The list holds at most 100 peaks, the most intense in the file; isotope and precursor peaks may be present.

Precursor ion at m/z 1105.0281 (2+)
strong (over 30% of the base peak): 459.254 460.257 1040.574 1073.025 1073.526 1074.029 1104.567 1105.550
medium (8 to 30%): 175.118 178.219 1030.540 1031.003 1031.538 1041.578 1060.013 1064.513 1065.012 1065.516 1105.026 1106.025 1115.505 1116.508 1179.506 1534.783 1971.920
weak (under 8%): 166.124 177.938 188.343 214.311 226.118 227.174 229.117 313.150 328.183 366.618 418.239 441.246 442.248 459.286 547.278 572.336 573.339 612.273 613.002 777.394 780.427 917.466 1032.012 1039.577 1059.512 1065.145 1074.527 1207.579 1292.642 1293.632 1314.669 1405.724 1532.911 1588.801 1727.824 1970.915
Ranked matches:
  M[Oxidation]QRDEQIFDLIQEEKDR, probability 90%
Precursor error: -2.9 ppm
Backbone bonds with an ion: 7 of 16
Observed mass: 2208.042 Da
Order not fixed by the main ion series: M1-Q6, F8-D9, I11-E13, K15-D16
Fragment ions: y1 +R at 175.118, y3 +KD at 418.239, y4 +E at 547.278, y7 +IQE at 917.466, y8 +L at 1030.540, y10 +FD at 1292.642, y11 +I at 1405.724, b9 at 1179.506, b5-CH4SO at 612.273, b9-CH4SO at 1115.505, b14-CH4SO at 1727.824, p-CH4SO++ at 1073.025, p++ at 1105.026, y8 13C at 1031.538, p-CH4SO++ 13C at 1073.526, p-CH4SO++ 13C2 at 1074.029, p-CH4SO++ 13C3 at 1074.527, b9-CH4SO 13C at 1116.508

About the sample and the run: Organism: Flavobacterium johnsoniae UW101. Sample conditions: strain: UW101; material: soluble fraction; extract: SDS-PAGE gel bands, trypsin digest. Proteolysis was carried out with trypsin. The spectra were recorded on Orbitrap Fusion Lumos.